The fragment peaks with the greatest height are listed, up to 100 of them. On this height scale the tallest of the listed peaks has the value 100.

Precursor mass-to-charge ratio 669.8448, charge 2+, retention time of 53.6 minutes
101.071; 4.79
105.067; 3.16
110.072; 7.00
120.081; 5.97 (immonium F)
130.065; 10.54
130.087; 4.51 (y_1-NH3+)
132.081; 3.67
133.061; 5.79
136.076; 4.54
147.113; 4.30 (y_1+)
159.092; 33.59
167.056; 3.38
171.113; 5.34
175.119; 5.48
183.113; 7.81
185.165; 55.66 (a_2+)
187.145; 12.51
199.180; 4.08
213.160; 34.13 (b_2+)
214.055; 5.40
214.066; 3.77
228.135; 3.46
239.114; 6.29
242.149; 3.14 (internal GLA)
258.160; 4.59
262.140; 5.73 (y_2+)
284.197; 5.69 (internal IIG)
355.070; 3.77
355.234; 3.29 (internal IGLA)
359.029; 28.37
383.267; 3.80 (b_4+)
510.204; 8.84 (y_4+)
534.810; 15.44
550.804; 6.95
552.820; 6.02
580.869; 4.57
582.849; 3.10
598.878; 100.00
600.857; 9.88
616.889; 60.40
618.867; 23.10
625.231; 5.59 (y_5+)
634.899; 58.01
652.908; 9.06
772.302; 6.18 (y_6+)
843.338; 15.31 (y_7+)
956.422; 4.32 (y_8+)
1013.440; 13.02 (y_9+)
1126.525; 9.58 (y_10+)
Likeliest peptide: VIIGLAFDC[Methylthio]VDK
Posterior probability: 99%
PTMs: methylthio (MMTS) blocking on C9; Formula: C60H99N13O17S2; Bonds covered: 9 of 11; Protein: Nidogen-1 (Nid1, P10493); Protein positions: 977-988; Protein's organism: Mus musculus; Residues whose order the peaks leave open: V1-I2, C9-V10

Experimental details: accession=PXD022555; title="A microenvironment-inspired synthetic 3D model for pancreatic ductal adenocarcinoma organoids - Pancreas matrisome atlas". Source organism: Mus musculus. ECM proteins solubilised in urea/SDS, reduced (TCEP), alkylated (MMTS), deglycosylated (PNGaseF), S-Trap trypsin digestion, C18 desalting; nano-LC C18 70 min gradient, Q Exactive HF-X data-dependent MS2, label-free quantification, repeated injections. Sample details: strain: C57BL/6; material: pancreas; health: normal; extract: extracellular matrix proteins. The digest was prepared with trypsin. Which instrument? Q Exactive HF-X.